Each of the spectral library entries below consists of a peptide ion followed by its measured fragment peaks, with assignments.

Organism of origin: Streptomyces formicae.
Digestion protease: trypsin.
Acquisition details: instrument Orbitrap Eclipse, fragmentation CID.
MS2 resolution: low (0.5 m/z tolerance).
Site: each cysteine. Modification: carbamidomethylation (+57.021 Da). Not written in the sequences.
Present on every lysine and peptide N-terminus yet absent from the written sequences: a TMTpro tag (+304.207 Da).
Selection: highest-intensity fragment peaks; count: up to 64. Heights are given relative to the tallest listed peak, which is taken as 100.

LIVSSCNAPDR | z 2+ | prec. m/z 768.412
305.14 8
370.18 11 y3-NH3
387.26 6 y3
390.26 13 a1
404.25 4
418.16 18
418.46 22 b1
421.16 5
458.18 6 y4
531.42 40 b2
572.28 4 y5
575.12 5
630.46 29 b3
684.54 5
695.00 7
711.50 5
715.81 24
716.33 5
717.44 10 b4
718.37 5 b4 13C
719.48 5
722.88 13
730.14 7
732.26 6 y6
733.35 36
733.98 7
738.34 5
740.27 6
747.30 8
750.17 7
750.56 10
751.21 6
753.37 6
759.39 29 parent-H2O(2+)
759.96 22
819.29 11 y7
867.27 4
894.67 6
906.36 30 y8
907.44 6 y8 13C
1005.37 48 y9
1006.40 9 y9 13C
1078.56 13 b7
1115.55 4
1118.47 79 y10
1119.51 11 y10 13C
1132.54 8 b8-NH3
1149.59 36 b8
1150.43 6 b8 13C
1231.64 7
1303.59 6
1306.67 14
1361.66 46 b10
1362.64 9 b10 13C
1363.63 5
1374.65 19
1375.66 68
1376.61 13
1377.62 6
1378.65 13
1379.71 72
1380.71 100
1381.74 29
1408.58 4
Posterior probability: 0.99

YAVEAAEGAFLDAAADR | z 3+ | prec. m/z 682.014
290.12 15 y2
361.16 42 y3
362.12 9 y3 13C
419.74 17
432.16 36 y4
433.23 9 y4 13C
451.30 17
455.22 27
455.71 11
503.29 22 y5
504.25 9 y5 13C
519.80 21
520.31 15
535.32 41
538.82 8
548.23 52 b8(2+)
548.75 48
549.32 12
561.28 90
583.81 89 b9(2+)
584.33 89
584.84 14
587.29 9
587.79 21
588.30 71
618.29 68 y6
619.28 23 y6 13C
621.78 9
623.42 14
633.28 8
638.35 12 b3
644.30 16
644.89 100
647.65 14
654.26 8
657.24 44
657.78 69 b10(2+)
658.31 15
664.13 32
664.60 17
669.05 14
673.33 25
713.82 36 b11(2+)
714.38 50
714.90 19
731.38 33 y7
732.43 18 y7 13C
771.81 11
806.91 27
807.34 53 b13(2+)
807.82 16
817.40 9
838.49 12 b5
842.40 33
842.91 83 b14(2+)
843.48 24
877.95 20 b15(2+)
878.44 80 y8
878.99 15
879.42 27
949.42 10 y9
950.42 9
1006.51 20 y10
1007.47 18
Posterior probability: 0.99